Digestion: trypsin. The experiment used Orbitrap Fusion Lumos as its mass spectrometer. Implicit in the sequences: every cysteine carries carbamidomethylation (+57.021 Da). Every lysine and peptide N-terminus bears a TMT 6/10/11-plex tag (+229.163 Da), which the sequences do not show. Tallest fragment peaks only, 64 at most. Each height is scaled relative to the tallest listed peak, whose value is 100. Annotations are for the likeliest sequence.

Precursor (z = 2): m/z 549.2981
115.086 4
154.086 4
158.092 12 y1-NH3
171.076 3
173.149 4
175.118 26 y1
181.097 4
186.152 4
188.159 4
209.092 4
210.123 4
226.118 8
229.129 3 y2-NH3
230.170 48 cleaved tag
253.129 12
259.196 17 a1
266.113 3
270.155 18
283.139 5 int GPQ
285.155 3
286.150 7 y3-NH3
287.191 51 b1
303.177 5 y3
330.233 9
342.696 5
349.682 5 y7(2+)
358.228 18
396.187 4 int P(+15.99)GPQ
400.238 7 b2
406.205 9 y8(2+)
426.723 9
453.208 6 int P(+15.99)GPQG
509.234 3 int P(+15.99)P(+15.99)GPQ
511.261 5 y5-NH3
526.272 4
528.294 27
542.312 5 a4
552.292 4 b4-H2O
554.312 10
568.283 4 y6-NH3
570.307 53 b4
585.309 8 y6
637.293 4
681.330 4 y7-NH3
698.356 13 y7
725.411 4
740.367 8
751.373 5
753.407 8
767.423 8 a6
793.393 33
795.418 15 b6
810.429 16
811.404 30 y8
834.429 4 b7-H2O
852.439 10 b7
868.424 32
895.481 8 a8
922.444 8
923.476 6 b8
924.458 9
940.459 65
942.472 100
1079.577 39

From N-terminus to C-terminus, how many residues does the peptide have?
It has 9 residues.

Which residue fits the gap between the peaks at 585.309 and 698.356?
Difference 113.047, in line with proline (P) with oxidation (residue mass 113.048).

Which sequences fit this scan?
GP(+15.99)P(+15.99)GPQGAR, highly likely, 90%